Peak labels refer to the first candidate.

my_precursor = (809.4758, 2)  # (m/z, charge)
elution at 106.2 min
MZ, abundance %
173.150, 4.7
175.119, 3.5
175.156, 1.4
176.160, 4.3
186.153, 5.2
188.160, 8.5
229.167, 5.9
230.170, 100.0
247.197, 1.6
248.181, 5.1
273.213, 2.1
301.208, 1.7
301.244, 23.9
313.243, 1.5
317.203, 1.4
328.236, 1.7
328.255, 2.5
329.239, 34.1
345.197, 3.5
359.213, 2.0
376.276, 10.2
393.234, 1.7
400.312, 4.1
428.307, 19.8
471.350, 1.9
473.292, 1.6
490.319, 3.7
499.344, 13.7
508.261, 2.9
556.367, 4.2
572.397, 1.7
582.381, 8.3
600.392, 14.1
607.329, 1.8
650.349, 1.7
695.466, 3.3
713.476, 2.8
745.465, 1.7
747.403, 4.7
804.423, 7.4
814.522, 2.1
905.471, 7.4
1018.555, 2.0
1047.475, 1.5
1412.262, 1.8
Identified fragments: 376.276 [y1 +K[TMT6plex]], 490.319 [y2 +N], 650.349 [y3 +C[Carbamidomethyl]], 747.403 [y4 +P], 804.423 [y5 +G], 905.471 [y6 +T], 1018.555 [y7 +I], 329.239 [b1 +[TMT6plex]-V], 428.307 [b2 +V], 499.344 [b3 +A], 600.392 [b4 +T], 713.476 [b5 +I], 814.522 [b6 +T], 473.292 [y2-NH3], 582.381 [b4-H2O], 695.466 [b5-H2O], 301.244 [a1], 400.312 [a2], 471.350 [a3], 572.397 [a4], 230.170 [intact tag]
Sequence: [TMT6plex]-VVATITGPC[Carbamidomethyl]NK[TMT6plex] [99%]
Elemental formula: C65[13C]8H126N16[15N]2O20S
Calculated mass: 1616.9326 Da
Precursor mass error: +2.8 ppm
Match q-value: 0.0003
Neutral mass: 1616.937 Da
Order not shown by the fragments: none

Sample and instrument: The specimen is from Emiliania huxleyi. For digestion, trypsin was used. The instrument was Q Exactive HF, and the fragmentation method was HCD.